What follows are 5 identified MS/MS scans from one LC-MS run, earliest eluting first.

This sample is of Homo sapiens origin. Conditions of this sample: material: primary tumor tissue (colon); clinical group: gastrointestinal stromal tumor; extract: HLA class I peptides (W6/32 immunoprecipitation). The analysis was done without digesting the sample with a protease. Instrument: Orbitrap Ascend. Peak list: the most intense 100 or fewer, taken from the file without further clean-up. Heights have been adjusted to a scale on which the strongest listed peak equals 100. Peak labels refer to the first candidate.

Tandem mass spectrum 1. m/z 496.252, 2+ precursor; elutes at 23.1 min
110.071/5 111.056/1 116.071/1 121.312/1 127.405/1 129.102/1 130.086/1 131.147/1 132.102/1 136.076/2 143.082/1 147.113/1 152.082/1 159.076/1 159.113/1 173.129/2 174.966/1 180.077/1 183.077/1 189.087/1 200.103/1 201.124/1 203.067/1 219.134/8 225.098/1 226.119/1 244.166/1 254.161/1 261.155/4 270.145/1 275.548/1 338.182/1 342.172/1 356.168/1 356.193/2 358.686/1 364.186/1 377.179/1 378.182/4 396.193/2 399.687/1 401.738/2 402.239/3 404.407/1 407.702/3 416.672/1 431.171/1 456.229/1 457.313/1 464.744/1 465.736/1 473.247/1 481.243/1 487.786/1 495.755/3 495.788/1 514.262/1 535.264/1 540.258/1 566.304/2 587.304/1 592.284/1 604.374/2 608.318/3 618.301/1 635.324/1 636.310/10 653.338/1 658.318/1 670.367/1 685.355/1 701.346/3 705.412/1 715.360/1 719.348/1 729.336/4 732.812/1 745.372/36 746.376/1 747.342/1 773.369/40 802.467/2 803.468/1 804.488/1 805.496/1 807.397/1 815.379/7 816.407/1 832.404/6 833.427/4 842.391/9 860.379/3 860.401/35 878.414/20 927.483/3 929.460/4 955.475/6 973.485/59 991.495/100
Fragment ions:
* 991.495 = precursor
* 773.369 = b7
* 745.372 = a7
* 860.401 = b8
* 636.310 = b6
* 842.391 = b8-H2O
* 219.134 = y2
* 832.404 = a8
* 110.071 = imm H
* 833.427 = y7
* 378.182 = b7-H2O^2
* 608.318 = a6
* 356.193 = y3
* 136.076 = imm Y
* 201.124 = y2-H2O
* 132.102 = y1
* 618.301 = b6-H2O
* 816.407 = y7-NH3
* 653.338 = y6-NH3
* 670.367 = y6
* 535.264 = b5
* 338.182 = y3-H2O
* 514.262 = y5
* 159.076 = b2
* 746.376 = a7+i
Matches:
1. SAYRGTHSL [near certain]

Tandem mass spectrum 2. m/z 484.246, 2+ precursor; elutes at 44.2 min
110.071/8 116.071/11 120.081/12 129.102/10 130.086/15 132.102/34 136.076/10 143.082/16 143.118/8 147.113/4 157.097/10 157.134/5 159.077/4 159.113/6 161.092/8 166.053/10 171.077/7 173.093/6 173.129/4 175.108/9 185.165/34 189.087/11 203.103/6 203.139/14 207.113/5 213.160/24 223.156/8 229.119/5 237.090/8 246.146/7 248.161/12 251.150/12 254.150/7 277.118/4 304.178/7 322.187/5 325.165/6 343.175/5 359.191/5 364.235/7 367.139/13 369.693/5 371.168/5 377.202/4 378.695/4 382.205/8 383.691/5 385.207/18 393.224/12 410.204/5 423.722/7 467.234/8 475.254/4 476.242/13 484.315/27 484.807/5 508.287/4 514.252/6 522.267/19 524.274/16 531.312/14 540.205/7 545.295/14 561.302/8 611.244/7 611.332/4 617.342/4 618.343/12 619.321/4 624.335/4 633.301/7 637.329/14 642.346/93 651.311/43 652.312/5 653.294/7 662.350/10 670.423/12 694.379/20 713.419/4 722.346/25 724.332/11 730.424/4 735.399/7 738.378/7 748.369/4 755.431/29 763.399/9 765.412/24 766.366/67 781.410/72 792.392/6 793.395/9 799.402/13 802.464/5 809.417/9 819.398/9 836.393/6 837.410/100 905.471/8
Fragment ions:
* 651.311 = b6
* 132.102 = y1
* 722.346 = b7
* 522.267 = b5
* 393.224 = b4
* 251.150 = b2
* 110.071 = imm H
* 223.156 = a2
* 304.178 = b3-H2O
* 633.301 = b6-H2O
* 246.146 = y2
* 836.393 = b8
* 652.312 = b6+i
* 229.119 = y2-NH3
* 322.187 = b3
Matches:
1. HLAAEEANL [near certain]

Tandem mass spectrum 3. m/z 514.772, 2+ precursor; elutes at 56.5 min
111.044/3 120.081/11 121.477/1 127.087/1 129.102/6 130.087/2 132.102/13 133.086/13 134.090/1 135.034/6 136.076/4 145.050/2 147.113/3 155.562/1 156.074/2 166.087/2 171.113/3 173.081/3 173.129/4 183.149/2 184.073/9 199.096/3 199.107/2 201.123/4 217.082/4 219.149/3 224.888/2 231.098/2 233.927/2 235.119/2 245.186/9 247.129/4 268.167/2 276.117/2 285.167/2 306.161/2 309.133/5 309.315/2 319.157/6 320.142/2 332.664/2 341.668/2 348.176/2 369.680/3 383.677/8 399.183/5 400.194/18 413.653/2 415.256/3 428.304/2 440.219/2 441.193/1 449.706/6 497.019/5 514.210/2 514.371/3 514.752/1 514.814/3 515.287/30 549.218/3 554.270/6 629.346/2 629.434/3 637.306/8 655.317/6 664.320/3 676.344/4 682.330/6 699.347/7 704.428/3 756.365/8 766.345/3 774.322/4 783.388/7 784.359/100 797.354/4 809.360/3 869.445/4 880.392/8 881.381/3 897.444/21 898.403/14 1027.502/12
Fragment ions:
* 784.359 = b7
* 897.444 = b8
* 400.194 = b3
* 132.102 = y1
* 245.186 = y2
* 383.677 = b7-H2O^2
* 756.365 = a7
* 637.306 = b6-H2O
* 655.317 = b6
* 319.157 = b6-H2O^2
* 554.270 = b5
* 869.445 = a8
* 766.345 = b7-H2O
* 440.219 = b8-H2O^2
* 285.167 = b2
* 629.346 = y6
* 231.098 = int TE
Matches:
1. RQDPGTELL [near certain]

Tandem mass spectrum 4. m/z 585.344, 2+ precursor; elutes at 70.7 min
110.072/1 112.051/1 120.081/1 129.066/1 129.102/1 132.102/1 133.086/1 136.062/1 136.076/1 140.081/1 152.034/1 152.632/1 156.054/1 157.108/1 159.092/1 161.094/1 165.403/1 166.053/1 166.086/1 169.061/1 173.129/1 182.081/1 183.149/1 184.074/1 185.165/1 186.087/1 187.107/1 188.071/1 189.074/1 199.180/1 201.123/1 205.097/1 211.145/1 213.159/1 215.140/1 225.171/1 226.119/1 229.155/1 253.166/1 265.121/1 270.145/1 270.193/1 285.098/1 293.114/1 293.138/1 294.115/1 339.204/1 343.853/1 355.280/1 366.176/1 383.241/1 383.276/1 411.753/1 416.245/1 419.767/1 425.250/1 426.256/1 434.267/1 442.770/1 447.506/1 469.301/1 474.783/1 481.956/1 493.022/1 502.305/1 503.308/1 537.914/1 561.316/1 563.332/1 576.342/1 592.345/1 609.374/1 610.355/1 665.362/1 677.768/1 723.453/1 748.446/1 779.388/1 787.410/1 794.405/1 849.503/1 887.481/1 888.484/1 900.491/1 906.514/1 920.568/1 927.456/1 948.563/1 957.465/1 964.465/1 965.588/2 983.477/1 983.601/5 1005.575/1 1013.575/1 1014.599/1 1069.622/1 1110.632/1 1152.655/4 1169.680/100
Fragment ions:
* 1169.680 = precursor
* 965.588 = b8
* 787.410 = y6
* 576.342 = precursor-H2O^2
* 1013.575 = y8
* 383.276 = b3
* 609.374 = b5
* 425.250 = b7-NH3^2
* 948.563 = b8-NH3
* 900.491 = y7
* 205.097 = y1
* 561.316 = y4
* 849.503 = b7-NH3
* 383.241 = b6^2
* 159.092 = imm W
* 748.446 = b6-NH3
* 592.345 = b5-NH3
* 253.166 = b2-NH3
* 355.280 = a3
* 474.783 = b8-NH3^2
* 270.193 = b2
Matches:
1. RLIPERTVW [very likely]

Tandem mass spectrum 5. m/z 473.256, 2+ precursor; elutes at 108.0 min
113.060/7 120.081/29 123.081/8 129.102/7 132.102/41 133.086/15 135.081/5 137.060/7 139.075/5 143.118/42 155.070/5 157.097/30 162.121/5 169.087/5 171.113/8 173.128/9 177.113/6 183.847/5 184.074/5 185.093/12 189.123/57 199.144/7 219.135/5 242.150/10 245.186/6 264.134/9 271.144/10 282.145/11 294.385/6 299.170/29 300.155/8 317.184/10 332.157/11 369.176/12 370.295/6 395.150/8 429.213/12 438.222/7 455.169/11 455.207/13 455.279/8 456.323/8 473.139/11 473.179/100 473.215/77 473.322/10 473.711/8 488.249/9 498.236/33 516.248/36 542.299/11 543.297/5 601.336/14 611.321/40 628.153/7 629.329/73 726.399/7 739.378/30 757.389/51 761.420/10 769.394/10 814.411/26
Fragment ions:
* 629.329 = b6
* 189.123 = y2
* 757.389 = b7
* 132.102 = y1
* 611.321 = b6-H2O
* 516.248 = b5
* 498.236 = b5-H2O
* 739.378 = b7-H2O
* 157.097 = a2
* 299.170 = y3-H2O
* 120.081 = imm F
* 814.411 = b8
* 601.336 = a6
* 429.213 = int PPSF
* 185.093 = b2
* 369.176 = b4
* 282.145 = b3
* 542.299 = int PPSFL
* 242.150 = int LQ
* 761.420 = y7
* 317.184 = y3
* 488.249 = a5
* 264.134 = b3-H2O
* 300.155 = y3-NH3
* 171.113 = y2-H2O
Matches:
1. SPPSFLQGL [near certain]